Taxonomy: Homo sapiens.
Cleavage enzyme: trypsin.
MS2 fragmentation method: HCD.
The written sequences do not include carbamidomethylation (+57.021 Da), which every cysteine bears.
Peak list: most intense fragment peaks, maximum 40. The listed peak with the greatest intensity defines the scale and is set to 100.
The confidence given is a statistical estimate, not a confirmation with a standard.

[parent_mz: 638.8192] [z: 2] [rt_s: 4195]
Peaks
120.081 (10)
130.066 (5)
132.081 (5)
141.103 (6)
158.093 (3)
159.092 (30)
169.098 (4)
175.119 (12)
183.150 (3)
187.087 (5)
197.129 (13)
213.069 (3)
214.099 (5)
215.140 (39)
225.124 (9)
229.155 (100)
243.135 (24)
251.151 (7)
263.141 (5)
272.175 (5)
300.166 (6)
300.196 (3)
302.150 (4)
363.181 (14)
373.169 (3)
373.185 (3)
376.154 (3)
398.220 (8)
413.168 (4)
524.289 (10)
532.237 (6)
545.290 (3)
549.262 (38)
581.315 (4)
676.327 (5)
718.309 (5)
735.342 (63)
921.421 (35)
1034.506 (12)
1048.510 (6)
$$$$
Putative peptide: ELLWWWGMR [very strong]
Molecular formula: C63H85N15O12S
Theoretical neutral mass: 1275.6223 Da
Explained intensity: 57%
Cleavages seen: 6 of 8
Measured neutral mass: 1275.624 Da
Residues whose order the peaks leave open: E1-L2, G7-M8
Labelled peaks: y1 at 175.119, y3 at 363.181, y4 at 549.262, y5 at 735.342, y6 at 921.421, y7 at 1034.506, b2 at 243.135, y1-NH3 at 158.093, y4-NH3 at 532.237, y5-NH3 at 718.309, b2-H2O at 225.124, b4-H2O at 524.289, a2 at 215.140, int. WW at 373.169, W immonium at 159.092